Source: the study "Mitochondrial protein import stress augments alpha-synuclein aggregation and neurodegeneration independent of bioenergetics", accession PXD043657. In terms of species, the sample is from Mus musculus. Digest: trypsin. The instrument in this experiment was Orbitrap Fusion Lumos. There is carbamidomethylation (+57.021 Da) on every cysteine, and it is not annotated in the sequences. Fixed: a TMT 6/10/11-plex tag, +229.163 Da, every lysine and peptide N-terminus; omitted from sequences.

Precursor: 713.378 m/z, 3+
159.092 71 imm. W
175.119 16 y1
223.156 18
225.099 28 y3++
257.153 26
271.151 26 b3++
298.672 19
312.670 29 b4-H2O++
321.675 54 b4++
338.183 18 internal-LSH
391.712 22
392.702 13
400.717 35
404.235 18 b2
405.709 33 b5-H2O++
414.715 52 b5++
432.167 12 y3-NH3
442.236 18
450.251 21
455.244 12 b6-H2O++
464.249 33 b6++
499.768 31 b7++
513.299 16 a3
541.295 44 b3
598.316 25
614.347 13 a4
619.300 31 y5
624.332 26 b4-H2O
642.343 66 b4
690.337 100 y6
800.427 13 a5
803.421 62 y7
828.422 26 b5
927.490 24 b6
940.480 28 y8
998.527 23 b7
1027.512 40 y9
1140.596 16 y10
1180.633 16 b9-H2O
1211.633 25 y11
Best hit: SSHTWVALSHIAGLCNR
Probability correct: 99%
Modified residues: only the fixed ones
Formula: C90[13C]4H149N28[15N]O26S
Bond coverage: 13 of 16
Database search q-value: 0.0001
Protein match: Sodium/potassium-transporting ATPase subunit alpha-3 (Atp1a3, Q6PIC6)
Taxon: Mus musculus
Order not fixed by the main ion series: S1-S2, G13-L14, C15-N16